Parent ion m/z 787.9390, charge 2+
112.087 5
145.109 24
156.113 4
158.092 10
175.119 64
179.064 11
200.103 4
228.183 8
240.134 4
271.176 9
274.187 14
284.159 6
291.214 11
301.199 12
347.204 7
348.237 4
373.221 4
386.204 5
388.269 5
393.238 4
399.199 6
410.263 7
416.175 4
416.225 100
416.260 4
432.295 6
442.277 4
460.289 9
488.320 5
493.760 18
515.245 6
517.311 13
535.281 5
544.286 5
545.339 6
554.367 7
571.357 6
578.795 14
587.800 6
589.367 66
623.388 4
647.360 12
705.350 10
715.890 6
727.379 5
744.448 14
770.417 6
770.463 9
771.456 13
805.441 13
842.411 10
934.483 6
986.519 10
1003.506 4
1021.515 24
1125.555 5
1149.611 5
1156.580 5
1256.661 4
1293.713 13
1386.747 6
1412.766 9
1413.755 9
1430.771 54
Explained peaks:
immonium R-NH3	112.09
tag ion	145.11
y1-NH3	158.09
y1	175.12
y2-NH3	271.18
y4	488.32
b6 2+	493.76
b7-H2O 2+	535.28
b7 2+	544.29
b2	554.37
y5-H2O	571.36
b8-H2O 2+	578.80
b8 2+	587.80
y5	589.37
b3-H2O	623.39
y10 2+	647.36
y7	805.44
y8	934.48
b6	986.52
y9-H2O	1003.51
y9	1021.52
b8-H2O	1156.58
y10	1293.71
First choice: [+144.1021]-HK[+144.1021]SETDTSLIR, 99%
Modifications: an iTRAQ 4-plex tag on the N-terminus and an iTRAQ 4-plex tag on K2
Molecular formula: C61[13C]6H115N19[15N]2O22
Precursor error: -2.1 ppm
Share of listed intensity explained: 43%
Species: Mus musculus
Observed mass: 1573.863 Da
Residues whose order the peaks leave open: T5-D6

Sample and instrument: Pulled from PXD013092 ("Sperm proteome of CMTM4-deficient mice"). The sample material stems from Mus musculus. Sample details: material: sperm; itraq mix: Cmtm4 knockout and wild type. Cleavage enzyme: trypsin. The instrument used was Q Exactive.